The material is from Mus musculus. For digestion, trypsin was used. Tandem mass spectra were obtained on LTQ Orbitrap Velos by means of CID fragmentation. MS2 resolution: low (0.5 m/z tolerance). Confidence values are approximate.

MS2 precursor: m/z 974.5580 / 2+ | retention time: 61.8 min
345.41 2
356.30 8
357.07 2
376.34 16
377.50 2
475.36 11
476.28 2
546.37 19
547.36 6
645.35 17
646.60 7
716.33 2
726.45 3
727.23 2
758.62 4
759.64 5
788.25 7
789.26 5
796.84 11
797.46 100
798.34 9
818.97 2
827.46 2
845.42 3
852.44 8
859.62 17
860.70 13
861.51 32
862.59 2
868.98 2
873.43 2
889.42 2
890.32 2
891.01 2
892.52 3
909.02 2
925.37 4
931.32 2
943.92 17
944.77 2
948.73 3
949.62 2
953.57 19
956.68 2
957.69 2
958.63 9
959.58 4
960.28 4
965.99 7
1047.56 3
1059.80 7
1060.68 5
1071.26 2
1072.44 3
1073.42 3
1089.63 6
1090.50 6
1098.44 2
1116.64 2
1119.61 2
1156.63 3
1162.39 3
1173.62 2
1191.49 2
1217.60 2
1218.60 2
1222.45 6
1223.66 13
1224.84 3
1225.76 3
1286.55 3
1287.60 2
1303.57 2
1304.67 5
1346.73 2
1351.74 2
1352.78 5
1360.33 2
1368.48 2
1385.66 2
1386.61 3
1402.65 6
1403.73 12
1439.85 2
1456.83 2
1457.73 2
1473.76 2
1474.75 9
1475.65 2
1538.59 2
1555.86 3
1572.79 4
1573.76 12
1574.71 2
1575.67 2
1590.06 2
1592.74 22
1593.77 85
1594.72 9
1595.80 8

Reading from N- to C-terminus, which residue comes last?
The residue is lysine (K).

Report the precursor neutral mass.
Taking the proton mass 1.00728 off the m/z and then multiplying by 2 gives 1947.101 Da.

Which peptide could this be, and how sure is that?
NLQPGSEYTVTLVAVK[+229.1629] (99%)

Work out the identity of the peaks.
356.30 [b3]; 376.34 [y1]; 377.50 [y1 isotope]; 475.36 [y2]; 476.28 [y2 isotope]; 546.37 [y3]; 547.36 [y3 isotope]; 645.35 [y4]; 726.45 [b7]; 758.62 [y5]; 797.46 [y13++]; 859.62 [y6]; 889.42 [b8]; 958.63 [y7]; 959.58 [y7 isotope]; 1059.80 [y8]; 1060.68 [y8 isotope]; 1072.44 [b10-NH3]; 1089.63 [b10]; 1286.55 [b12-NH3]; 1287.60 [b12-NH3 isotope]; 1385.66 [b13-NH3]; 1402.65 [b13]; 1473.76 [b14]; 1555.86 [b15-NH3]; 1572.79 [b15]; 1592.74 [y13]

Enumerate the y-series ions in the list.
y1, y2, y3, y4, y5, y6, y7, y8 and y13.

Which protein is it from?
Fibronectin (Fn1, P11276), residues 1054 to 1069.

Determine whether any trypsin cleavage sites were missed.
It has none.

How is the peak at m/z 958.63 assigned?
m/z 958.63 is due to y7, that is, the last 7 residues (VTLVAVK), charge 1+.